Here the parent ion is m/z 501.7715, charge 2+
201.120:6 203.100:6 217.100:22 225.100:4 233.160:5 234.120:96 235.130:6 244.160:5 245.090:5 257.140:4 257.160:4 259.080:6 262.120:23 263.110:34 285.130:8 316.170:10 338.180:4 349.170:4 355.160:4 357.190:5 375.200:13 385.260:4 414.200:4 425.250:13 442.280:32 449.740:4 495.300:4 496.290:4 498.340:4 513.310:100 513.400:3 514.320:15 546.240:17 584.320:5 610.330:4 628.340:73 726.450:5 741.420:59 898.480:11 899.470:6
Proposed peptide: NFLDAPAVR
Assignment confidence: 99%
Modified residues: none
Calculated mass: 1001.5294 Da
Backbone bonds with an ion: 4 of 8
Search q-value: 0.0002
Protein: Pyruvate dehydrogenase E1 component subunit beta, mitochondrial (Pdhb, P49432)
Residues: 316-324
Protein's organism: Rattus norvegicus
Measured neutral mass: 1001.528 Da
Termini: one end was not made by the enzyme
Fragment annotation: 234.120 a2+, 245.090 b2-NH3+, 257.160 y5++, 262.120 b2+, 355.160 internal DAPA, 357.190 b3-H2O+, 375.200 b3+, 425.250 y4-NH3+, 442.280 y4+, 496.290 y5-NH3+, 513.310 y5+, 610.330 y6-H2O+, 628.340 y6+, 741.420 y7+

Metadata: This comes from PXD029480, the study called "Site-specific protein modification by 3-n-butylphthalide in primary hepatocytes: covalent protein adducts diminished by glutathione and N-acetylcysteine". Sample: Rattus norvegicus. The proteins had been digested by trypsin. Instrument for these spectra: Q Exactive HF-X.